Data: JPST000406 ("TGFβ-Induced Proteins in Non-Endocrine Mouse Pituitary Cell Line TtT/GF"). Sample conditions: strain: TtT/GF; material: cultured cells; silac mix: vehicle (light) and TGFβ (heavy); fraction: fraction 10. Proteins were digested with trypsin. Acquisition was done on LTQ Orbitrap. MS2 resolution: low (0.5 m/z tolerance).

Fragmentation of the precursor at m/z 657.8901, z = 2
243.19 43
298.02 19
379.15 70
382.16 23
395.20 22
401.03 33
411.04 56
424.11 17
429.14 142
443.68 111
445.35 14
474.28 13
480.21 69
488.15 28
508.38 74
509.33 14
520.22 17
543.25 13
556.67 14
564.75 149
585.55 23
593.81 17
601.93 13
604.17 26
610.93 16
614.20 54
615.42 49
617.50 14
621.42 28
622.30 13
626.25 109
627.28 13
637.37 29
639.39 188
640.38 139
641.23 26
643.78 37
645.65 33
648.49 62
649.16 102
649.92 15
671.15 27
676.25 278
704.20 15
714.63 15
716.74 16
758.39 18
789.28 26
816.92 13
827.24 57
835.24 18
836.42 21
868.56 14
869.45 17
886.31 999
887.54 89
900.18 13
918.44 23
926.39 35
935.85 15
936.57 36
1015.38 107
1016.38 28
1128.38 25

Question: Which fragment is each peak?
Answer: {"379.15": "y3", "480.21": "y4", "676.25": "y6", "789.28": "y7", "395.20": "y7++", "886.31": "y8", "443.68": "y8++", "1015.38": "y9", "564.75": "y10++", "614.20": "y11++", "429.14": "b4", "639.39": "b6", "936.57": "b9", "411.04": "b4-H2O", "621.42": "b6-H2O", "918.44": "b9-H2O", "401.03": "a4", "622.30": "b6-H2O 13C", "1016.38": "y9 13C"}

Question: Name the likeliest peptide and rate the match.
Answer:
#1 SVIEPLPVTPTR(+6.02), very strong, 99%

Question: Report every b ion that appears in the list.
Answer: b4, b6 and b9.

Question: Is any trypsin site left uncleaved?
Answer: Missed cleavages: none.